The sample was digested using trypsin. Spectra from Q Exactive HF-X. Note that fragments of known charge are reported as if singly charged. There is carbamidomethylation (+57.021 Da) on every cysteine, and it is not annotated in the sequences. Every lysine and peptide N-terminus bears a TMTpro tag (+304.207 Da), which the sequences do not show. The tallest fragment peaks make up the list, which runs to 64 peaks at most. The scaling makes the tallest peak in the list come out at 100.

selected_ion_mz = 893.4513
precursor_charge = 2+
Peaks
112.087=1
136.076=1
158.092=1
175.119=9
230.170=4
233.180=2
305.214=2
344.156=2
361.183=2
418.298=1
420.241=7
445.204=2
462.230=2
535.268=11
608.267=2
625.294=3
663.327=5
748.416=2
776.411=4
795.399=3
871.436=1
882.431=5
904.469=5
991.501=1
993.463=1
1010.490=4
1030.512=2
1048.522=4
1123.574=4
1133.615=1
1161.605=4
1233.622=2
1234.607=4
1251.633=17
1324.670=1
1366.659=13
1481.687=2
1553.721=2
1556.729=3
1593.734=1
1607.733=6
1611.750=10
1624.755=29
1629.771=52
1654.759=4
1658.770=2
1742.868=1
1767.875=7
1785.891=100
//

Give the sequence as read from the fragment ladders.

Precursor: m/z 893.4513; charge: 2+; neutral mass: 1784.888 Da.

Beginning at water plus a proton (19.018), read the y ions from the C-terminus:
y1 175.119: +156.101 = R
y 361.183: +186.064 = maybe W, or A + D, or E + G; order not shown
y 462.230: +101.047 = T
y 625.294: +163.064 = Y
y 795.399: +170.105 = maybe A + V, or G + L/I; order not shown
y 882.431: +87.032 = S
y 1010.490: +128.059 = Q
y 1123.574: +113.084 = L/I
y 1251.633: +128.059 = Q
y 1366.659: +115.026 = D
Whole peptide (MH+) minus the last y ion: 419.24 = D with the terminal +304.21

b ladder (N-terminus first), start = proton (1.007):
b1 420.241: +419.234 = D with the terminal +304.21
b2 535.268: +115.027 = D
b3 663.327: +128.059 = Q
b4 776.411: +113.084 = L/I
b5 904.469: +128.058 = Q
b6 991.501: +87.032 = S
b7 1048.522: +57.021 = G
b8 1161.605: +113.083 = L/I
b9 1324.670: +163.065 = Y

So far the sequence reads DDQLQSGLYT[186.064]R, with masses in place of the unread parts. Read L as L or I.

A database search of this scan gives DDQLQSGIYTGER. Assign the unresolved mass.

186.064: GE, 186.064 by calculation
Whole peptide: calculated 1784.887 Da, measured 1784.888.

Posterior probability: 0.99
Identified fragments: 112.087 immonium R-NH3, 136.076 immonium Y, 158.092 y(1)-NH3+, 175.119 y(1)+, 305.214 cleaved tag, 344.156 y(3)-NH3+, 361.183 y(3)+, 420.241 b(1)+, 445.204 y(4)-NH3+, 462.230 y(4)+, 535.268 b(2)+, 608.267 y(5)-NH3+, 625.294 y(5)+, 663.327 b(3)+, 748.416 a(4)+, 776.411 b(4)+, 795.399 y(7)+, 882.431 y(8)+, 904.469 b(5)+, 991.501 b(6)+, 993.463 y(9)-NH3+, 1010.490 y(9)+, 1030.512 b(7)-H2O+, 1048.522 b(7)+, 1123.574 y(10)+, 1133.615 a(8)+, 1161.605 b(8)+, 1233.622 y(11)-H2O+, 1234.607 y(11)-NH3+, 1251.633 y(11)+, 1324.670 b(9)+, 1366.659 y(12)+, 1785.891 prec+